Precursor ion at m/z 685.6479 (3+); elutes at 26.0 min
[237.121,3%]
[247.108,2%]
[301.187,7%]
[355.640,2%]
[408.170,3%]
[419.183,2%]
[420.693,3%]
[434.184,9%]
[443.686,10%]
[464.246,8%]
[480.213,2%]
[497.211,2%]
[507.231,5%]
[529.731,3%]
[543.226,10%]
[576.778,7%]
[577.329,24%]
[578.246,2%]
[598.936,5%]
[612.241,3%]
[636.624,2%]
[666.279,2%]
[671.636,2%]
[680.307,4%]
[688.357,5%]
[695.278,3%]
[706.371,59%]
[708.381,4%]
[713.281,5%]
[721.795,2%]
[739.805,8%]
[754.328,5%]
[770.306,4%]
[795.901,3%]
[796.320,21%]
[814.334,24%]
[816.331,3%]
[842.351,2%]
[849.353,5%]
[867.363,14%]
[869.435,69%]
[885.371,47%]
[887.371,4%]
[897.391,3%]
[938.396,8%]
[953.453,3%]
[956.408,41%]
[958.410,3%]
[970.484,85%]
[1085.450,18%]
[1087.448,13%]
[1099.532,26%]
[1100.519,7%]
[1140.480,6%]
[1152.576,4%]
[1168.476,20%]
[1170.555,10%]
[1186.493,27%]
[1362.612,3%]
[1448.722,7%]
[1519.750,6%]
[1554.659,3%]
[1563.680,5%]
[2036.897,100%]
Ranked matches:
#1 MIHDDTTAAETYELYGPK | 99%
Calculated monoisotopic mass: 2053.9303 Da
Precursor error: -4.1 ppm
Cleavages seen: 12 of 17
Source protein: NAD-dependent epimerase/dehydratase domain-containing protein (PDIGIT_LOCUS12182, A0A9W4URJ1)
Observed mass: 2053.922 Da
Order taken from the database: M1-D4, G16-K18
Explained peaks: 301.187 -> y3 | 434.184 -> b8-H2O++ | 464.246 -> y4 | 497.211 -> b4 | 543.226 -> b10++ | 576.778 -> y10-H2O++ | 577.329 -> y5 | 612.241 -> b5 | 666.279 -> b12-H2O++ | 688.357 -> y6-H2O | 695.278 -> b6-H2O | 706.371 -> y6 | 713.281 -> b6 | 739.805 -> b13++ | 796.320 -> b7-H2O | 814.334 -> b7 | 867.363 -> b8-H2O | 869.435 -> y7 | 885.371 -> b8 | 897.391 -> b16-H2O++ | 938.396 -> b9-H2O | 953.453 -> y8-NH3 | 956.408 -> b9 | 970.484 -> y8 | 1085.450 -> b10 | 1099.532 -> y9 | 1168.476 -> b11-H2O | 1170.555 -> y10 | 1186.493 -> b11

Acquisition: Source species: Periconia digitata. Recorded for this sample: strain: Y3 (CNCM I-4278); material: mycelium. The protease here was trypsin. Data were collected on timsTOF Pro.